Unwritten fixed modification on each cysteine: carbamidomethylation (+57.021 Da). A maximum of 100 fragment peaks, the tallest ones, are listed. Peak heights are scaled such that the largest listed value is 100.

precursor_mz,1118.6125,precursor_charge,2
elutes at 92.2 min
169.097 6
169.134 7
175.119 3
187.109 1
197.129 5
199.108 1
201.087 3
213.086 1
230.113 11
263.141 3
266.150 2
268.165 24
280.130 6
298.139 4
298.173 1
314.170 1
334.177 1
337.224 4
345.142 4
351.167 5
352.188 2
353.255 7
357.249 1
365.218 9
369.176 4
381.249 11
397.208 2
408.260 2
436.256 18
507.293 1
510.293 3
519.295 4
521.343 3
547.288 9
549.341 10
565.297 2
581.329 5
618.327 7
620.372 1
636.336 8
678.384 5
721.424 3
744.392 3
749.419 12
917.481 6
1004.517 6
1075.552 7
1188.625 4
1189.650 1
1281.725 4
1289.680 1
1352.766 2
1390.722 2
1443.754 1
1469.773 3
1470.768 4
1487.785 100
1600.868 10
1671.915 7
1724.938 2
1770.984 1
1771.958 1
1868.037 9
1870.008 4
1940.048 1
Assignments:
mz,ion
169.097,int(AP)
169.134,int(PV-CO)
175.119,y(1)
197.129,int(PV)
199.108,int(PT)
201.087,b(2)
266.150,int(PAP)
268.165,int(APV)
280.130,b(3)-H2O
298.139,b(3)
351.167,b(4)-H2O
365.218,int(PAPV)
369.176,b(4)
381.249,int(PVAI)
436.256,int(PAPVA)
547.288,b(6)-H2O
549.341,int(PAPVAI)
565.297,b(6)
618.327,y(5)
636.336,b(7)
721.424,a(8)
744.392,y(14)++
749.419,b(8)
917.481,y(8)
1004.517,y(9)
1075.552,y(10)
1188.625,y(11)
1289.680,y(12)
1390.722,y(13)
1469.773,y(14)-H2O
1470.768,y(14)-NH3
1487.785,y(14)
1600.868,y(15)
1671.915,y(16)
1770.984,y(17)
1868.037,y(18)
Hits:
1) EAPAPVAIPTTLASPTTGSWLR - good
Theoretical neutral mass: 2235.1899 Da; Bond coverage: 15 of 21; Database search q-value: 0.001; From protein: Membrane protein (MXAN_4075, Q1D520); Taxon: Myxococcus xanthus; Precursor neutral mass: 2235.210 Da

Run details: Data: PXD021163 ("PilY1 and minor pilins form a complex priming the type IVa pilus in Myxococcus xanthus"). The sample was sourced from Myxococcus xanthus DK 1622. Conditions of this sample: strain: DK1622 derivative. Digestion: trypsin. Data acquired on Q Exactive.